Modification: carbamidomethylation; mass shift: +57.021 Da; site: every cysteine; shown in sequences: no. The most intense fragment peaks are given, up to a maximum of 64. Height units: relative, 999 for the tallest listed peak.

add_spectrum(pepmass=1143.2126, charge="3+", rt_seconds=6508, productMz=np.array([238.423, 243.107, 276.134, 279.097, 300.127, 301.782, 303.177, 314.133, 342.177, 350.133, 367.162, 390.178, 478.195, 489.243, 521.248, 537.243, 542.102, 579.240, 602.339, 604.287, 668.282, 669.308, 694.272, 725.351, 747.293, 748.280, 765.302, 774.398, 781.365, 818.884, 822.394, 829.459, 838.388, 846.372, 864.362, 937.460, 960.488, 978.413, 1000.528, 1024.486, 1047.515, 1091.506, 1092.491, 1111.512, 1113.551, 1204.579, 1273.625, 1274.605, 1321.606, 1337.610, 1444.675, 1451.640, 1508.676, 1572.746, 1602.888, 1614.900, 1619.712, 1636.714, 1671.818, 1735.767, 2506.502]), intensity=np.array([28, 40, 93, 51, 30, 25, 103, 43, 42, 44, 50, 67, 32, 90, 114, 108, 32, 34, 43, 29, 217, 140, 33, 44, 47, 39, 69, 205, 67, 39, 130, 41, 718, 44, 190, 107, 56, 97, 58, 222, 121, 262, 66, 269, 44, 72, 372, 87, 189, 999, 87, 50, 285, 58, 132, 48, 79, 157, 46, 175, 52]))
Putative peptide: YDAQTDAVNIIFQNVVQGNPESSVGLMSM[Oxidation]AGR (prob. 0.60); alternatively YDAQTDAVNIIFQNVVQGNPESSVGLM[Oxidation]SMAGR (prob. 0.40)
Same sequence; the site is what is uncertain.
Protein: VWFA domain-containing protein (SMACR_00467, A0A8S9A381)
Peak annotations (best match):
- 303.177: y3
- 537.243: y5
- 668.282: y6
- 781.365: y7
- 838.388: y8
- 937.460: y9
- 1024.486: y10
- 1111.512: y11
- 1337.610: y13
- 669.308: y13²⁺
- 1451.640: y14
- 1508.676: y15
- 1636.714: y16
- 279.097: b2
- 350.133: b3
- 478.195: b4
- 579.240: b5
- 694.272: b6
- 765.302: b7
- 864.362: b8
- 978.413: b9
- 1091.506: b10
- 1204.579: b11
- 604.287: y6-CH4SO
- 960.488: y10-CH4SO
- 1047.515: y11-CH4SO
- 1444.675: y15-CH4SO
- 1572.746: y16-CH4SO
- 1619.712: y16-NH3
- 1273.625: y24-H2O²⁺
- 747.293: b7-H2O
- 748.280: b7-NH3
- 243.107: int QN
- 276.134: int FQ
- 300.127: int QGN
- 314.133: int PES
- 342.177: int QNV
- 390.178: int FQN
- 489.243: int FQNV

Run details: The sample was prepared from Sordaria macrospora. The sample: strain: R19027 (wild type); genotype: wild type; genome: PRJNA391581; material: mycelium; time: 7 days; medium: BMM liquid medium; method: trypsin digestion, pH 8. Enzyme: trypsin.